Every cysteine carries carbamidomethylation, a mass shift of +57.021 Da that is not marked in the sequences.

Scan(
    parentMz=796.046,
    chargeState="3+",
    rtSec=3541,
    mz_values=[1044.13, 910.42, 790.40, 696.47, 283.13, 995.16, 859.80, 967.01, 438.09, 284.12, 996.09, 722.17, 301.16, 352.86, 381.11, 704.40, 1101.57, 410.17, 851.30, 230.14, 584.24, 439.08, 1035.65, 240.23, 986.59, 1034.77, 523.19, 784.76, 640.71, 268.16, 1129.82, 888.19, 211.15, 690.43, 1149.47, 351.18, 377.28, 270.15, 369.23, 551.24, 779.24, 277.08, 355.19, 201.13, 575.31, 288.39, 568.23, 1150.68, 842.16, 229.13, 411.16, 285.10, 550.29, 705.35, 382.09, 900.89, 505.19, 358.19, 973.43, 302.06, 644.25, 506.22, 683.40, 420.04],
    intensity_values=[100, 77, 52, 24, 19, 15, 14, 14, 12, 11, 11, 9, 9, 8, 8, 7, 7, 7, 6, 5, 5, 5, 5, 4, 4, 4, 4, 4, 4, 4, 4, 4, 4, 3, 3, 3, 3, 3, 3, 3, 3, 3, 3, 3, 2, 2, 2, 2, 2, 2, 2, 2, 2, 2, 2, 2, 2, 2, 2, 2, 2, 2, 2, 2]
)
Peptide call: QGDPGITQFYLSMEDELMRR, 0.99
PTMs: none; Calculated monoisotopic mass: 2385.1093 Da; Bonds covered: 8 of 19; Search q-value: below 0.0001; Protein: Protein translocase subunit SecA (secA, P28366); Residues: 529-548
What each peak is: 283.13 (b3-H2O); 301.16 (b3); 352.86 (y5²⁺); 381.11 (b4-NH3); 382.09 (b4-NH3 M+1); 438.09 (b5-NH3); 439.08 (b5-NH3 M+1); 550.29 (b6-H2O); 551.24 (b6-NH3); 568.23 (b6); 575.31 (y4); 696.47 (y17³⁺); 704.40 (y5); 705.35 (y5 M+1); 722.17 (y11²⁺); 790.40 (prec-H2O³⁺); 859.80 (y13²⁺); 910.42 (y14²⁺); 995.16 (y16²⁺); 1129.82 (y19²⁺); 1149.47 (y9-NH3)

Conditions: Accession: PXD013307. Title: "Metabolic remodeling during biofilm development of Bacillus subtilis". Source species: Bacillus subtilis subsp. subtilis NCIB 3610 = ATCC 6051 = DSM 10. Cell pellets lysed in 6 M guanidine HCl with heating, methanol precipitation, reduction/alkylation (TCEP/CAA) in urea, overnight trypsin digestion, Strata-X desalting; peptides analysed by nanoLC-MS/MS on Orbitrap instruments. Conditions of this sample: strain: NCIB 3610; material: pellicle biofilm cells; time: 32 h. The protein sample was treated with trypsin for digestion. Fragmented using HCD. Low-resolution MS/MS; allow 0.5 m/z on fragment masses.